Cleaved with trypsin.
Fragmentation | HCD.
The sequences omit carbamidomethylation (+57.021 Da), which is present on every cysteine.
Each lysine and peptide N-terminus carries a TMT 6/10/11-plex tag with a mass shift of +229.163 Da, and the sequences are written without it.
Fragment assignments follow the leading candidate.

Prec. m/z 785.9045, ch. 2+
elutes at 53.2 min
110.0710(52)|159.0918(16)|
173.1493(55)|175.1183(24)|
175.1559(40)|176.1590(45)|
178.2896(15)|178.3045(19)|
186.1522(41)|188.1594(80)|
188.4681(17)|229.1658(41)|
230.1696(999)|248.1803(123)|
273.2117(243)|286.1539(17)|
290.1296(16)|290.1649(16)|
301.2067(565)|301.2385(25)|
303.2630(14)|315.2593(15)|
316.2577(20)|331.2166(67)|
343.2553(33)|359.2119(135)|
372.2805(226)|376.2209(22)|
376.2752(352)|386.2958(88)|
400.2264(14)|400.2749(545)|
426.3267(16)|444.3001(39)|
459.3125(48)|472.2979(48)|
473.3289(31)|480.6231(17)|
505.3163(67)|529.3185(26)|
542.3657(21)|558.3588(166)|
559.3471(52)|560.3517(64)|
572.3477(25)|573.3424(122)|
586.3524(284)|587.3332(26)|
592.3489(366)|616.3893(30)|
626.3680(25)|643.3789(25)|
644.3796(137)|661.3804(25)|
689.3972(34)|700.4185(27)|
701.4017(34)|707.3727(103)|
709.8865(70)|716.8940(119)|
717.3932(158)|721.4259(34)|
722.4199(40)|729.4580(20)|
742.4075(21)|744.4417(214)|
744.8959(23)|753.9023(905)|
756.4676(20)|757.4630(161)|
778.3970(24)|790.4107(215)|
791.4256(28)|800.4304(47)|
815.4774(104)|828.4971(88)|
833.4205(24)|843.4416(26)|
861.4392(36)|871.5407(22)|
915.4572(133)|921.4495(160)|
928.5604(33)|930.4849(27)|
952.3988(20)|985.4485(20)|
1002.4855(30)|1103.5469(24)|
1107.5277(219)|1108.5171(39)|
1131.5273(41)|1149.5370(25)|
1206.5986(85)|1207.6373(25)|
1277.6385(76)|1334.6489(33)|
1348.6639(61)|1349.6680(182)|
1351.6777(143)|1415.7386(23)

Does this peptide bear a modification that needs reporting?
Yes. Present: oxidation on M5.

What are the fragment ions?
- y1 +K, 376.2752
- y2 +E, 505.3163
- y3 +S, 592.3489
- y4 +D, 707.3727
- y6 +MM[Oxidation], 985.4485
- b1 +A, 301.2067
- b2 +V, 400.2749
- b3 +W, 586.3524
- b4 +M, 717.3932
- y5-64, 790.4107
- y6-64, 921.4495
- y7-64, 1107.5277
- y8-64, 1206.5986
- b5-64, 800.4304
- b6-64, 915.4572
- b7-64, 1002.4855
- b8-64, 1131.5273
- a1, 273.2117
- a2, 372.2805
- a3, 558.3588
- a4, 689.3972
- parent-64^2+, 753.9023
- immonium W, 159.0918
- whole tag, 230.1696

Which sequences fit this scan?
AVWMM[Oxidation]DSEK
Est. probability: 0.98

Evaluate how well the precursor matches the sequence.
Expected m/z 785.9041; deviation +0.5 ppm.

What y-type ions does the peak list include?
y1, y2, y3, y4 and y6.

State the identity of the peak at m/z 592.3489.
m/z 592.3489 is y3: the last 3 residues (SEK), charge 1+.